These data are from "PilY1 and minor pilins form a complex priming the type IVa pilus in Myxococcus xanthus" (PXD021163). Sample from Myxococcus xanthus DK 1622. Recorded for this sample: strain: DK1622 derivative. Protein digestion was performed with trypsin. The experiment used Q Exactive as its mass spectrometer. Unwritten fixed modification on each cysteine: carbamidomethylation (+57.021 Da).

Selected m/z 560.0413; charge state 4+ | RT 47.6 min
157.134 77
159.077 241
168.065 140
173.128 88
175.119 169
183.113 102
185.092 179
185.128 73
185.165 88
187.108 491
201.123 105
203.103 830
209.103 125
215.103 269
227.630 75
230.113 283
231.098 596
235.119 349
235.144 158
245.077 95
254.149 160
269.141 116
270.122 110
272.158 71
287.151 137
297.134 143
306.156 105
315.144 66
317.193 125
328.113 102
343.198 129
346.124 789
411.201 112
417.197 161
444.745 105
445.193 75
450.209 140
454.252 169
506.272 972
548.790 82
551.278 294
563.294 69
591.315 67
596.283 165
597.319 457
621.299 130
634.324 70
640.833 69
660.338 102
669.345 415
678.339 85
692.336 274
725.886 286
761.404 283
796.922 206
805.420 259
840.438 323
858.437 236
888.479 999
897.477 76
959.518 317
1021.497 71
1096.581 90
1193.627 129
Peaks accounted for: 157.134 int(AL-CO) | 159.077 int(SA) | 173.128 int(LS-CO) | 175.119 y1 | 183.113 int(LS-H2O) | 185.092 int(SP) | 185.128 int(AL) | 187.108 int(DV-CO) | 201.123 int(LS) | 203.103 a2 | 209.103 int(HA) | 215.103 int(DV) | 227.630 y4 2+ | 230.113 int(SAA) | 231.098 b2 | 235.119 int(PH) | 245.077 int(ED) | 254.149 int(LSA-H2O) | 272.158 int(LSA) | 306.156 int(PHA) | 317.193 y3 | 328.113 b3-H2O | 343.198 int(LSAA) | 346.124 b3 | 417.197 a4 | 444.745 y8 2+ | 445.193 b4 | 454.252 y4 | 548.790 y10 2+ | 591.315 y5 | 597.319 y11 2+ | 640.833 y12 2+ | 660.338 y6-H2O | 669.345 y13 2+ | 678.339 y6 | 725.886 y14 2+ | 761.404 y15 2+ | 796.922 y16 2+ | 840.438 y17 2+ | 888.479 y8 | 959.518 y9 | 1096.581 y10 | 1193.627 y11
Rank 1: TEDVLSAALGSPHAPLSHHAAR
Confidence: 0.99
Modifications: none | Molecular formula: C96H153N31O31 | Theoretical neutral mass: 2236.1349 Da | Precursor mass error: +0.5 ppm | Measured neutral mass: 2236.136 Da